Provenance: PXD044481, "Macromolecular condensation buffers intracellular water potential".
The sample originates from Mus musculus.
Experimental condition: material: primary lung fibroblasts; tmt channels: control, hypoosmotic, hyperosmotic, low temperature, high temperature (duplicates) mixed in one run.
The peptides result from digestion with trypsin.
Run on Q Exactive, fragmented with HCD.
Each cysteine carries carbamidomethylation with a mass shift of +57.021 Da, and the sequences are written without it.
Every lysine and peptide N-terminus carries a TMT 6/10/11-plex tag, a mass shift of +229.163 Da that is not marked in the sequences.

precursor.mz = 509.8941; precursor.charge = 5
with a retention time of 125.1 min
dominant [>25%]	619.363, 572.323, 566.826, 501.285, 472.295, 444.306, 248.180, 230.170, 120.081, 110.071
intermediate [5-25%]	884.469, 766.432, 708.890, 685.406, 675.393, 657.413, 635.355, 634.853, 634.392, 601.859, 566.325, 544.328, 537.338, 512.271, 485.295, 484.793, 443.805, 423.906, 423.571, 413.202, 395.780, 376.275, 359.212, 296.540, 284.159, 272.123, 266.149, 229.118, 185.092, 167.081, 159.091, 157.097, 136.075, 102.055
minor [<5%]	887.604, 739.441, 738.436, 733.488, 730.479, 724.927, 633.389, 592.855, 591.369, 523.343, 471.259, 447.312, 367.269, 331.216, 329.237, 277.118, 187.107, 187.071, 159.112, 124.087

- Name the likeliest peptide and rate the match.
  VGDAIPSVEVFEGEPGKK (99%)

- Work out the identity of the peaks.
  102.055 [imm. E], 120.081 [imm. F], 157.097 [int(PS-CO)], 159.112 [int(SV-CO)], 167.081 [int(PS-H2O)], 185.092 [int(PS)], 187.071 [int(DA)], 187.107 [int(SV)], 229.118 [int(VE)], 230.170 [intact tag], 266.149 [int(PSV-H2O)], 277.118 [int(FE)], 284.159 [int(PSV)], 296.540 [y4³⁺], 329.237 [b1], 367.269 [y2²⁺], 376.275 [y1], 395.780 [y3²⁺], 413.202 [int(PSVE)], 444.306 [y4²⁺], 501.285 [b3], 512.271 [int(PSVEV)], 537.338 [y6²⁺], 544.328 [a4], 572.323 [b4], 592.855 [y7-H2O²⁺], 601.859 [y7²⁺], 657.413 [a5], 675.393 [y8²⁺], 685.406 [b5], 724.927 [y9²⁺], 887.604 [y4]

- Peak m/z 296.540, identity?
  m/z 296.540 represents y4³⁺, namely the last 4 residues (PGKK), charge 3+.

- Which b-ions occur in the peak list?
  b1, b3, b4 and b5.